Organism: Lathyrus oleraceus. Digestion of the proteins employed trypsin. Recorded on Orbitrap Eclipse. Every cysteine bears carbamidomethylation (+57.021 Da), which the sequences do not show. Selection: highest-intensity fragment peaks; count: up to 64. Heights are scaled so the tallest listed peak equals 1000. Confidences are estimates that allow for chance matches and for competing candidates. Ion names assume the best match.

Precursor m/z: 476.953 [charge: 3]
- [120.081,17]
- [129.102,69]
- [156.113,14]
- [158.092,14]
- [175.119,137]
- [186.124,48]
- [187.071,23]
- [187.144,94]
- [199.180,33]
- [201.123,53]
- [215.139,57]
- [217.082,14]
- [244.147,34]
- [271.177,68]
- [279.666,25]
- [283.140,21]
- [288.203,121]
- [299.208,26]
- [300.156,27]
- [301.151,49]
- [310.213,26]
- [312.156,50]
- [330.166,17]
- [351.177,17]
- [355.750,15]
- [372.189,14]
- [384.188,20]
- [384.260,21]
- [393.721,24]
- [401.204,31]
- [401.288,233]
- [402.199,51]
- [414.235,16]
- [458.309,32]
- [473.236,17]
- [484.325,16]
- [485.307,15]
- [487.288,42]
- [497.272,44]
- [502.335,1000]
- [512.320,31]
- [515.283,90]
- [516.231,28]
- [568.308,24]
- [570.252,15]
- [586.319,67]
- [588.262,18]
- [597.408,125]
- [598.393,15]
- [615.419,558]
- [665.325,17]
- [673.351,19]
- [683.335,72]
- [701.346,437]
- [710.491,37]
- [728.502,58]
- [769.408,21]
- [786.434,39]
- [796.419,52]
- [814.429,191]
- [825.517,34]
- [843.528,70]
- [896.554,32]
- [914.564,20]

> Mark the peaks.
y1-NH3+ (158.092); y1+ (175.119); b2+ (186.124); int AD (187.071); int TI-CO (187.144); int TI (215.139); int DT (217.082); y2-NH3+ (271.177); b3-H2O+ (283.140); y2+ (288.203); y5-H2O++ (299.208); int IAD (300.156); b3+ (301.151); int DTI-H2O (312.156); int DTI (330.166); b7++ (351.177); y6-H2O++ (355.750); b4-H2O+ (384.188); y3-NH3+ (384.260); int DTIA (401.204); y3+ (401.288); b4+ (402.199); y4-H2O+ (484.325); y4-NH3+ (485.307); a5+ (487.288); b5-H2O+ (497.272); y4+ (502.335); b5+ (515.283); b6-H2O+ (568.308); b6+ (586.319); y5-H2O+ (597.408); y5-NH3+ (598.393); y5+ (615.419); a7+ (673.351); b7-H2O+ (683.335); b7+ (701.346); y6-H2O+ (710.491); y6+ (728.502); a8+ (786.434); b8-H2O+ (796.419); b8+ (814.429); y7-H2O+ (825.517); y7+ (843.528); y8-H2O+ (896.554); y8+ (914.564)

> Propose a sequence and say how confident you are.
1. GKDTIADILTLIR (prob. 99%)